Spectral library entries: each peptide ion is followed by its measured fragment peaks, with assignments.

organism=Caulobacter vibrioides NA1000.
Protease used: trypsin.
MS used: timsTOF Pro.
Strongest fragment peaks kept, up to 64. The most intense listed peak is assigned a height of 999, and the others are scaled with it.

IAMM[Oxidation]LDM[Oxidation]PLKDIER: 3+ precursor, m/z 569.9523
265.65 188
270.12 190
283.14 140
415.71 152
417.24 360 y3
425.18 134
428.09 136
435.75 181 y7^2
455.20 150
458.98 140
472.20 150
474.27 134
477.27 170
487.25 358
487.91 347
496.78 145
503.24 179
505.19 190
506.17 120
507.20 421
510.26 120
517.62 195
523.20 127
526.58 159
532.28 195 y4
558.31 138
567.27 154
567.79 120
590.33 564
595.70 122
604.60 188
611.37 190
611.84 122
629.85 267
660.36 260 y5
664.84 134 y11-CH4SO^2
665.35 673
672.37 290
686.84 145
691.87 143
696.85 367 y11^2
697.34 276
700.87 136
730.37 208
735.39 165
737.38 134
753.37 154 y12-H2O^2
763.36 344
776.79 129
798.87 195
810.31 131
823.44 138
848.41 145
870.50 455 y7
953.55 127
997.46 190
1079.50 145
1102.39 120
1157.57 122
1245.65 831 y10
1460.74 999
1523.73 781 y12
1530.76 714 y13-CH4SO
1530.78 679
Confidence: secure